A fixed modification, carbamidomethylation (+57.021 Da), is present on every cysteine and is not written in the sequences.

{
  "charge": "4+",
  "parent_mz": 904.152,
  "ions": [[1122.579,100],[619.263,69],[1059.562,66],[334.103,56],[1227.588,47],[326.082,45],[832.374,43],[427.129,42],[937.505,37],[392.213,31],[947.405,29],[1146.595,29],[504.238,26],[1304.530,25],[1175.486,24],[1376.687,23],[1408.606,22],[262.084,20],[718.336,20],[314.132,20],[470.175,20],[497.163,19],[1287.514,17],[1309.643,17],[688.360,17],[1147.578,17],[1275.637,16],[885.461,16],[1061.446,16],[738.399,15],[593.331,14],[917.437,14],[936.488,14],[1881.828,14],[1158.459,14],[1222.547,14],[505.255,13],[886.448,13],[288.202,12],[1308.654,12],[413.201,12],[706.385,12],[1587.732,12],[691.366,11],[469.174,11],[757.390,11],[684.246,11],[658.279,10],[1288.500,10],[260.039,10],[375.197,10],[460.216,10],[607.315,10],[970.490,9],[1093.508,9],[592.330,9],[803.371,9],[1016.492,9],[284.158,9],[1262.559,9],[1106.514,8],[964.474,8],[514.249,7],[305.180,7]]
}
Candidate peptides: {"ALEGVHVEEEEGEKTEDESLVENNDNVDEEAR": 0.99}
PTMs: none
Elemental formula: C146H229N41O66
Intensity explained: 29%
Backbone bonds with an ion: 16 of 31
Protein: Nuclear autoantigenic sperm protein (Nasp, Q99MD9)
Taxon: Mus musculus
Order not shown by the fragments: A1-H6, G12-E13, K14-D17, E18-V21, E30-R32
Assignments: 375.197 y3, 504.238 y4, 607.315 b6, 619.263 y5, 706.385 b7, 718.336 y6, 832.374 y7, 947.405 y8, 964.474 b9, 1061.446 y9, 1093.508 b10, 1158.459 y10-NH3, 1175.486 y10, 1222.547 b11, 1287.514 y11-NH3, 1304.530 y11, 1408.606 b13, 1881.828 b17

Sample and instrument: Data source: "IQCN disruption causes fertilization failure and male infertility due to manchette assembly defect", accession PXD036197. The sample was sourced from Mus musculus. Recorded for this sample: strain: C57BL/6J; material: testis; time: 8 weeks of age; extract: calmodulin immunoprecipitation eluate. Protein digestion was performed with trypsin. Source instrument: Q Exactive HF. The software merged each recognised isotope cluster into one peak at charge 1.